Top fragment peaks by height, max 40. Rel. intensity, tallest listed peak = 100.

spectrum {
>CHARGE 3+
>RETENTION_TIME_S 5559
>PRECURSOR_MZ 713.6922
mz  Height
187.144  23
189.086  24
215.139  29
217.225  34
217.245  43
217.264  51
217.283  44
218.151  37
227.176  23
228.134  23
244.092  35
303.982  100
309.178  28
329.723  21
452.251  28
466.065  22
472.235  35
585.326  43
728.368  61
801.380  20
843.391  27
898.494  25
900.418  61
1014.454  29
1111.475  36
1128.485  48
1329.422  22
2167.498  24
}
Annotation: 187.144: a2; 215.139: b2; 218.151: y2; 227.176: internal LI; 228.134: internal IN; 452.251: y4; 585.326: b5; 728.368: y6; 843.391: y7; 898.494: b8; 900.418: y8; 1014.454: y9; 1111.475: y10-NH3
Rank 1: ITEQLIEAINNGDFEAYAK
P(correct): 99%
Mods: none
Monoisotopic mass: 2138.0532 Da
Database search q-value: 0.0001
Protein match: calcium/calmodulin-dependent protein kinase (camk2b1, A0A8M9Q3H8)
Position in protein: 568-586

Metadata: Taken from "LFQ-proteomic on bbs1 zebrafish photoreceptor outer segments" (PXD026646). The sample analysed here came from Danio rerio. Sample conditions: material: photoreceptor outer segments (retina); genotype: bbs1 knockout; time: adult, 5 months; extract: sucrose gradient enriched outer segments. Enzymatic digestion was performed using trypsin. Instrument: Q Exactive HF (fragmentation by HCD).